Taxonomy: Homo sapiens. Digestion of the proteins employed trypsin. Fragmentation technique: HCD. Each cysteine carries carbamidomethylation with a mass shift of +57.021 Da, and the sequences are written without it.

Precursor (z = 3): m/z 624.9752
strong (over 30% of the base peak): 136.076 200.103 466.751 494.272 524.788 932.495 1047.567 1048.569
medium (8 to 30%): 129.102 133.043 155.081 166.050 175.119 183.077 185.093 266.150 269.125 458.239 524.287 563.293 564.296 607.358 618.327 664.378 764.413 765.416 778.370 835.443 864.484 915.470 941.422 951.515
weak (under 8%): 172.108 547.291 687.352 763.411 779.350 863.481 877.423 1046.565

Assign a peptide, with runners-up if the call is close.
TKAM(+15.99)VACYPGNGLGYVR (99%)

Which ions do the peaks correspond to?
y1: 175.119
y4: 494.272
y5: 607.358
y6: 664.378
y8: 835.443
y9: 932.495
y9²⁺: 466.751
b5: 547.291
b6: 618.327
b8: 941.422
y9-NH3: 915.470
y9-NH3²⁺: 458.239
b8-CH4SO: 877.423
internal PG: 155.081
internal PGN: 269.125
imm. C(cam): 133.043
imm. Y: 136.076

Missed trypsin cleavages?
1 found, after K2.